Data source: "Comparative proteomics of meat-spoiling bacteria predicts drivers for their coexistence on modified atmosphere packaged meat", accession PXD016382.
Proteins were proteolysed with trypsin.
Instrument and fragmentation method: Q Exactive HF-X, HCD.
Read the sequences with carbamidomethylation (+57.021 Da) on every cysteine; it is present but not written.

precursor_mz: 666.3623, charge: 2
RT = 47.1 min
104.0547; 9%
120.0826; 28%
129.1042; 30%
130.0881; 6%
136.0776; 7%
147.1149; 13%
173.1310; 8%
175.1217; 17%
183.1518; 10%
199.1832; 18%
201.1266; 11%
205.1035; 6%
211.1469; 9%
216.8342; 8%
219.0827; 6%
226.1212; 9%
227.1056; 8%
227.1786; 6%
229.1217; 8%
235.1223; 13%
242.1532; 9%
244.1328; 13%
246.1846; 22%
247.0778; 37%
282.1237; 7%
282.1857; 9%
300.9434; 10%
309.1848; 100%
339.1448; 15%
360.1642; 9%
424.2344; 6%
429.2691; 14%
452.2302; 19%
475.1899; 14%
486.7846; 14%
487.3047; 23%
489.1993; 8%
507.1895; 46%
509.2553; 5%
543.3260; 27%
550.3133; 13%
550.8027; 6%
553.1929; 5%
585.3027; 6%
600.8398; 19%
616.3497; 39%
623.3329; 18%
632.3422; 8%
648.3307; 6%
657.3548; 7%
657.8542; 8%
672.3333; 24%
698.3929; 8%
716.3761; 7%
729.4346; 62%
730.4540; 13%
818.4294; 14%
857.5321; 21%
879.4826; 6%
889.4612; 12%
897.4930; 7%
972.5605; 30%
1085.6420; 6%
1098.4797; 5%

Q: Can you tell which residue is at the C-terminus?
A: Arginine, symbol R.

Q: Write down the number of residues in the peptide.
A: The peptide is 11 residues long.

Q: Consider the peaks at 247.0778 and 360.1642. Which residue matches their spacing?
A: Subtraction gives 113.0864, which matches the residue mass of leucine or isoleucine (L/I) (113.0841).

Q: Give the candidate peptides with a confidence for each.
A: {"MDIDKLEAQIR": "firm, 99%"}

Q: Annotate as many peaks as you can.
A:
104.0547 imm M
175.1217 y1
219.0827 a2
247.0778 b2
360.1642 b3
429.2691 y7++
475.1899 b4
486.7846 y8++
487.3047 y4
543.3260 y9++
600.8398 y10++
616.3497 y5
657.3548 prec-H2O++
657.8542 prec-NH3++
716.3761 b6
729.4346 y6
857.5321 y7
972.5605 y8
1085.6420 y9